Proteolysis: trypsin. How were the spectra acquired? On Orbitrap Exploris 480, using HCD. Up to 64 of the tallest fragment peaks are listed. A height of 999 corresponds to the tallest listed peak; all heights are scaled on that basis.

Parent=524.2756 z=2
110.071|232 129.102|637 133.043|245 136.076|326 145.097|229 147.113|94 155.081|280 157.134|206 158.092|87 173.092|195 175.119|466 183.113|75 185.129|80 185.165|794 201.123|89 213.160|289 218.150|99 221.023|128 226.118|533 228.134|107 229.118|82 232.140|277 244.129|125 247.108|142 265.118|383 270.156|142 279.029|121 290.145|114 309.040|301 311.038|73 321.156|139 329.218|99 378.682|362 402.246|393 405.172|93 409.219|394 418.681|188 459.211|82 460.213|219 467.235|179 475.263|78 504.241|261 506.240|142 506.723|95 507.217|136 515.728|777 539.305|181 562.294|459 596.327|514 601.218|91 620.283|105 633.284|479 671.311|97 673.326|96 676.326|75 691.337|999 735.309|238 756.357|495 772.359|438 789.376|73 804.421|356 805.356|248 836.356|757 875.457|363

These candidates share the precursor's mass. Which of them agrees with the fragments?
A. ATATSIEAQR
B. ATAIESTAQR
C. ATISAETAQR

B, namely ATAIESTAQR.

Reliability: 99%
Peak identities:
a2 145.097
b2-H2O 155.081
y1-NH3 158.092
b2 173.092
y1 175.119
b3-H2O 226.118
b3 244.129
y4 475.263
y5 562.294
y6-H2O 673.326
y6 691.337
y7 804.421
y8 875.457
Probably mixed in: EYC[Carbamidomethyl]GHGIGR, 2+, precursor 524.73. Ions: y2 232.140, y4 402.246, y5 539.305, y6 596.327, y7 756.357